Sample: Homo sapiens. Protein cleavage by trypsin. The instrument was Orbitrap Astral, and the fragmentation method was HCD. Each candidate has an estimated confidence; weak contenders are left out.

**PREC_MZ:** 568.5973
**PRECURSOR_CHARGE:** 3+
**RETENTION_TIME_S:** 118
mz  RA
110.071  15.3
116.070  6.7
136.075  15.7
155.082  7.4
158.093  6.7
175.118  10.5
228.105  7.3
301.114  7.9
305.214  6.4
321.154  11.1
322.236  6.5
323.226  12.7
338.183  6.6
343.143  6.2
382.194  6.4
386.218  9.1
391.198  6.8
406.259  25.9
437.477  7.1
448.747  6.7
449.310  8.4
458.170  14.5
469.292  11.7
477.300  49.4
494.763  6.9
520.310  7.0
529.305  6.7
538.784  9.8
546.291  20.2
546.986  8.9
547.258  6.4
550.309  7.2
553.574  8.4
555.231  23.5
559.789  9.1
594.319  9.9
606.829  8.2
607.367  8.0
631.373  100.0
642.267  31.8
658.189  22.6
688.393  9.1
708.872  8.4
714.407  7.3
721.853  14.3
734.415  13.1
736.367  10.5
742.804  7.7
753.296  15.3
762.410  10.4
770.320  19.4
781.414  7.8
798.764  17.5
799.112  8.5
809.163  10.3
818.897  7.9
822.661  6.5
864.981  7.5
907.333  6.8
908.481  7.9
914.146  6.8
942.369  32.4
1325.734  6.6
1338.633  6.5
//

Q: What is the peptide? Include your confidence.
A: [TMTpro]-TAPGMGDQSGC[Carbamidomethyl]YR (99%)

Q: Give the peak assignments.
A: imm Y (136.08) | int. PG (155.08) | y1-NH3 (158.09) | y1 (175.12) | int. GDQ (301.11) | tag ion (305.21) | y2-NH3 (321.15) | y2 (338.18) | int. PGMG (343.14) | b1 (406.26) | a2 (449.31) | int. PGMGD (458.17) | b2 (477.30) | y4 (555.23) | b4 (631.37) | y5 (642.27) | a5 (734.42) | y6-NH3 (753.30) | b5 (762.41) | y6 (770.32) | y8 (942.37)